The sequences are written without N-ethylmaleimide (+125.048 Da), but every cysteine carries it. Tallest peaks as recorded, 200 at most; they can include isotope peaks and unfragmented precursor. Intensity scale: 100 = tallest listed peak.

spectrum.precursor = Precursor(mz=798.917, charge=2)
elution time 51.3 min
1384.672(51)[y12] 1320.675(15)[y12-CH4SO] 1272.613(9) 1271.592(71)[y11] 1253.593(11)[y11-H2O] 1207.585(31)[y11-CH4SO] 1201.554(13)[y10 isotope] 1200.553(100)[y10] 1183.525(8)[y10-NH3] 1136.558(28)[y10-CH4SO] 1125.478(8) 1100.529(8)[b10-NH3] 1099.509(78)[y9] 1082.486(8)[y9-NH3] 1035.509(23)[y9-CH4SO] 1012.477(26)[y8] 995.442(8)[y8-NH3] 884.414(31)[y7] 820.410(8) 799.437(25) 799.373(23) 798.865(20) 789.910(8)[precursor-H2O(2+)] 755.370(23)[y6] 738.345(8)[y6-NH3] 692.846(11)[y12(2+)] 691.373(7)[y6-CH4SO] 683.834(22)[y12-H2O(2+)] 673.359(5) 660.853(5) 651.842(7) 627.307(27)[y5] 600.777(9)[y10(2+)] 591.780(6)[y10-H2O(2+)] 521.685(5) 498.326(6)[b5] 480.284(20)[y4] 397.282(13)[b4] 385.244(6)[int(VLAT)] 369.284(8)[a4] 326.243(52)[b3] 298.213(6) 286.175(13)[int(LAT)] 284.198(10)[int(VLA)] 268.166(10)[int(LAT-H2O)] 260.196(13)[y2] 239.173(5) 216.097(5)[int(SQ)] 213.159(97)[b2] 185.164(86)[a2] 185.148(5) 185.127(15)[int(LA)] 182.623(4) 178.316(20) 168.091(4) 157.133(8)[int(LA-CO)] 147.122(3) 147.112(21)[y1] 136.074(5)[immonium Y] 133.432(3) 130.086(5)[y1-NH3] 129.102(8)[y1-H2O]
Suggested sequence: LVLATSQEQM(+15.99)GYLK, 0.99
Mods: oxidation on M10 | Chemical formula: C70H117N17O23S | Theoretical neutral mass: 1595.8229 Da | Share of listed intensity explained: 86% | Species: Rhodotorula toruloides | Order taken from the database: L1-V2, G11-Y12

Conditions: Organisms in this study: Yarrowia lipolytica and Rhodotorula toruloides. Experimental condition: strain: IFO0880; material: cells; method: label-free data-dependent acquisition, Orbitrap Fusion Lumos. Proteolytic enzyme: trypsin. The spectra were recorded with HCD fragmentation.